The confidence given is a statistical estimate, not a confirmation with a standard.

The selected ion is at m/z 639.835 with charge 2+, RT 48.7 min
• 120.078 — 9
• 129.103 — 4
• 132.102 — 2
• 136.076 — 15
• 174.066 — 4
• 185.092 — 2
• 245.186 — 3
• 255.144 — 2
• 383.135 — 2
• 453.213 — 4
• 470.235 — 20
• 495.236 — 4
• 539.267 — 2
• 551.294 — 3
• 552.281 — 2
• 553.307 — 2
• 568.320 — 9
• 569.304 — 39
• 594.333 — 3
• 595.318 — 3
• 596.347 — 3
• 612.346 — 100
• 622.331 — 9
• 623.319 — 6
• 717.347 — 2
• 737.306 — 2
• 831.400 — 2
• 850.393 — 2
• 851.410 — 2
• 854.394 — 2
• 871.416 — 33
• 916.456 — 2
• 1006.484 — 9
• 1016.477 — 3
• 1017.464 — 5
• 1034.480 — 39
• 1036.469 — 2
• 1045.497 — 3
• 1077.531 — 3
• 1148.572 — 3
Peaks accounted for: 132.10 = y(1); 245.19 = y(2); 185.09 = b(2); 871.42 = b(8); 1034.48 = b(9); 854.39 = b(8)-NH3; 1016.48 = b(9)-H2O; 1006.48 = a(9); 136.08 = Y immonium
Proposed peptide: SPLKSDQDYIL (90%)
Chemical formula: C57H91N13O20 | Monoisotopic mass: 1277.6503 Da | Bonds covered: 4 of 10 | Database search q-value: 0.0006

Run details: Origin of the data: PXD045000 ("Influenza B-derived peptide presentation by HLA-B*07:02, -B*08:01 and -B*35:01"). Sample species: Homo sapiens. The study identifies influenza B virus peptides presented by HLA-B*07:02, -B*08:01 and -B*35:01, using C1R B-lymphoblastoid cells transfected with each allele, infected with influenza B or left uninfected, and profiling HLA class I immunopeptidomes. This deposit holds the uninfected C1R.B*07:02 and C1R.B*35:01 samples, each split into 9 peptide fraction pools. Sample details: strain: C1R.B*35:01; material: B-lymphoblastoid cells; genotype: transfected with HLA-B*35:01; treatment: uninfected; extract: HLA class I peptides immunopurified with W6/32 antibody; fraction: pool 1. The peptides were measured without protease digestion. The mass spectrometer used for acquisition was Q Exactive.